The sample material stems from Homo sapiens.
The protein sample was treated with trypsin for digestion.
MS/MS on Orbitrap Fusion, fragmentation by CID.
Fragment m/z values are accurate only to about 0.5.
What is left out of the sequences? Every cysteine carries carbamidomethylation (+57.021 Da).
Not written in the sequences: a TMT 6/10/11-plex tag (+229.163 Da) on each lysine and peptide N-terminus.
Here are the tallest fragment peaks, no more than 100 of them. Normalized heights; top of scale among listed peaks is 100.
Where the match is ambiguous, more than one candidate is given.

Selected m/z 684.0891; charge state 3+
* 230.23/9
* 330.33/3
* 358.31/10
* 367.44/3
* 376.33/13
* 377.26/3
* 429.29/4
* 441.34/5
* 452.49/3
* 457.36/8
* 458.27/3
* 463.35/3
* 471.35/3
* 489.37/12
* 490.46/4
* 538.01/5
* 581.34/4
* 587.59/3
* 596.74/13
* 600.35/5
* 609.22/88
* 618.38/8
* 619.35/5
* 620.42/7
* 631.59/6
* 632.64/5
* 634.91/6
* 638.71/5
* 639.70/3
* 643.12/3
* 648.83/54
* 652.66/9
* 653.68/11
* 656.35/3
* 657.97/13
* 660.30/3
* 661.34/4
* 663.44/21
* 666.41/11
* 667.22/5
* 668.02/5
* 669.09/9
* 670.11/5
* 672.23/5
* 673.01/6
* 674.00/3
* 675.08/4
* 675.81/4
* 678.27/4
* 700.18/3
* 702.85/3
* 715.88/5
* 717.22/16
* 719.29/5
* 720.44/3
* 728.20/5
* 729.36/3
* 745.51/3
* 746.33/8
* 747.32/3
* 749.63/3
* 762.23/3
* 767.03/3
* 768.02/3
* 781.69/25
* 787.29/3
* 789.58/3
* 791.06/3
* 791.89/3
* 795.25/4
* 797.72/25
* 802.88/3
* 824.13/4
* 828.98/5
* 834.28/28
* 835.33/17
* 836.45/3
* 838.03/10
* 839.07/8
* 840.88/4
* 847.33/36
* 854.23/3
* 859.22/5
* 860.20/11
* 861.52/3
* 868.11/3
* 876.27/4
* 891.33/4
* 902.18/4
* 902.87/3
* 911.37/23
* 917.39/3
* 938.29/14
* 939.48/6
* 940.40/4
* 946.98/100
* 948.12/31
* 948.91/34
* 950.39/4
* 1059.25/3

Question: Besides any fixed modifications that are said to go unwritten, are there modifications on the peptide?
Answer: No reportable modification.

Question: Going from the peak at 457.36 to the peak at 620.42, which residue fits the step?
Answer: The two peaks differ by 163.06; this matches tyrosine (Y), residue mass 163.06.

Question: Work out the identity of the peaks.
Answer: 376.33 -> y1 +K, 489.37 -> y2 +L, 618.38 -> y3 +E, 746.33 -> y4 +Q, 609.22 -> y6 2+ +KL, 666.41 -> y7 2+ +D, 797.72 -> y9 2+ +YV, 847.33 -> y10 2+ +V, 457.36 -> b2 +QV, 620.42 -> b3 +Y, 834.28 -> b5 +VD, 596.74 -> b6 2+ +K, 717.22 -> b8 2+ +LQ, 781.69 -> b9 2+ +E, 358.31 -> b1 or y1-H2O, 838.03 -> b10 2+ or y10-H2O 2+, 377.26 -> y1 13C, 458.27 -> b2 13C, 490.46 -> y2 13C, 747.32 -> y4 13C, 835.33 -> b5 13C

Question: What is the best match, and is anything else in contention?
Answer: QVYVDKLQELK (secure)